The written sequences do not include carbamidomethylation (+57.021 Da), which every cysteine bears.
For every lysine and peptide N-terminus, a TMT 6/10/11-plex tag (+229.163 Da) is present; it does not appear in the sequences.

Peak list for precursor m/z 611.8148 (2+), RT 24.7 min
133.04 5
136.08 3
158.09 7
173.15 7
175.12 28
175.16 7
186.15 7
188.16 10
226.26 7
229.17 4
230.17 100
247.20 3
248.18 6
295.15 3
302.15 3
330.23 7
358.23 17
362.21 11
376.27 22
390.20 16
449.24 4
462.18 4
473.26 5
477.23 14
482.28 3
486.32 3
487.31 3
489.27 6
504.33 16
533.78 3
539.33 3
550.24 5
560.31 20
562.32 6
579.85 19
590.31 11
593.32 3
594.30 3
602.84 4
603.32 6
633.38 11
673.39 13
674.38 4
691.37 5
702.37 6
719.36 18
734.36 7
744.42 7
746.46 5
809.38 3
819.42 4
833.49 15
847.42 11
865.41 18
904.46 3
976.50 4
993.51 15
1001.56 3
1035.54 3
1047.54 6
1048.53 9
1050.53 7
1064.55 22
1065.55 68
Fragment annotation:
175.12	y1 +R
550.24	y5
734.36	y7 +AI
865.41	y8 +M
358.23	b1 +Q
489.27	b2 +M
560.31	b3 +A
673.39	b4 +I
744.42	b5 +A
904.46	b6 +C
1048.53	b8 +GS
158.09	y1-NH3
302.15	y3-NH3
462.18	y4-NH3
330.23	a1
133.04	C(cam) immonium
230.17	tag ion
Assignment: QMAIACGSR
Probability: 99%
Molecular formula: C46[13C]4H88N15[15N]O15S2 | Calculated monoisotopic mass: 1221.6161 Da | Error: -0.9 ppm | Matched intensity: 38% | Cleavages seen: 7 of 8 | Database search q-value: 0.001 | Protein match: Dolichyl-phosphate beta-glucosyltransferase (ALG5, Q9Y673) | Residues: 189-197 | Neutral mass: 1221.615 Da | Order not fixed by the main ion series: G7-S8

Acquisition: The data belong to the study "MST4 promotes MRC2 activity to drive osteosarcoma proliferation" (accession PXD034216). The sample analysed here came from Homo sapiens. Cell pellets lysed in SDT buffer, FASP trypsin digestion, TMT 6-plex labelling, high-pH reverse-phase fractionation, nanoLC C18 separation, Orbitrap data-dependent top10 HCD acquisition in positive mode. Recorded for this sample: strain: SaOS-2; material: osteosarcoma cells; tmt mix: MST4 overexpression and empty vector control, three replicates each. Proteins were cut into peptides with trypsin. Instrument: Orbitrap Fusion, HCD.